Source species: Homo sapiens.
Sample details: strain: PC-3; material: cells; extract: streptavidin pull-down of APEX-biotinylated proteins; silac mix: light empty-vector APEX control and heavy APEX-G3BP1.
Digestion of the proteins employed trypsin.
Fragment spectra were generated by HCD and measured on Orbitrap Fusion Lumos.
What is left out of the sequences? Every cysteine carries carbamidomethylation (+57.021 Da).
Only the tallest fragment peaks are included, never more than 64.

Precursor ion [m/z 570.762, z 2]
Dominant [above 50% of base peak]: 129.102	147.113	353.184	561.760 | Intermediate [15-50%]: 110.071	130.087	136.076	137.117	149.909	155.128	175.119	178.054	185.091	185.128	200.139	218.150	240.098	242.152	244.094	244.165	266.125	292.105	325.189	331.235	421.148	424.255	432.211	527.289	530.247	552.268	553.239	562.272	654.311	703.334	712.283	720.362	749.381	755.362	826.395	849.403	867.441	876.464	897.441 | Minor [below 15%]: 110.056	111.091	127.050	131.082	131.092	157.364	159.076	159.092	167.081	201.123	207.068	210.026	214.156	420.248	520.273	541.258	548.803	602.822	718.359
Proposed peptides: {"GDAAATDDPAAR(+10.01)": 0.99}
Mods: a heavy SILAC label on R12; Formula: C38[13C]6H71N11[15N]4O20; Share of listed intensity explained: 17%; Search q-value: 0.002; Protein's organism: Homo sapiens; Observed mass: 1139.509 Da; Residues whose order the peaks leave open: G1-A3, P9-A11
Peak labels:
ion	m/z
y1	185.13
b3	244.09
y4	424.26
parent-18(2+)	561.76
y6	654.31
y7	755.36
y8	826.40
y9	897.44